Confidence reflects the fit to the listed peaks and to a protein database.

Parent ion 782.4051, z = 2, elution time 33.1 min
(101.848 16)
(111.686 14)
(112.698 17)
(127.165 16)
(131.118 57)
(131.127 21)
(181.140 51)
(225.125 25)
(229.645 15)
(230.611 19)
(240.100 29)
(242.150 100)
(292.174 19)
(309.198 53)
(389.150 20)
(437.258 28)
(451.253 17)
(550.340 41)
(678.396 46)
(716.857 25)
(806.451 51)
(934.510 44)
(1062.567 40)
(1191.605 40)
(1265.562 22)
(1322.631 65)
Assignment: LQMEQQQQLQQR[Label:13C(6)] (almost certain)
Elemental formula: C57[13C]6H108N22O22S; Theoretical neutral mass: 1562.7931 Da; Intensity explained: 65%; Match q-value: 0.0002; Source protein: Mitochondrial import receptor subunit TOM22 homolog (TOMM22, Q9NS69); Residues: 106-117; Residues whose order the peaks leave open: L1-Q2
Fragment ions: b2 = 242.150; y2 = 309.198; y6 = 806.451; y1 = 181.140; y5 = 678.396; y7 = 934.510; y4 = 550.340; y9 = 1191.605; y8 = 1062.567; y3 = 437.258; y11-H2O(2+) = 716.857; b2-NH3 = 225.125; int(QME) = 389.150; y2-NH3 = 292.174

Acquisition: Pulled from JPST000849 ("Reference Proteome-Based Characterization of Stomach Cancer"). Organism: Homo sapiens. Conditions of this sample: strain: MKN-74; material: cells; health: stomach cancer; fraction: fraction 7. Digestion of the proteins employed trypsin. Fragmentation was carried out by HCD, with Q Exactive as the instrument.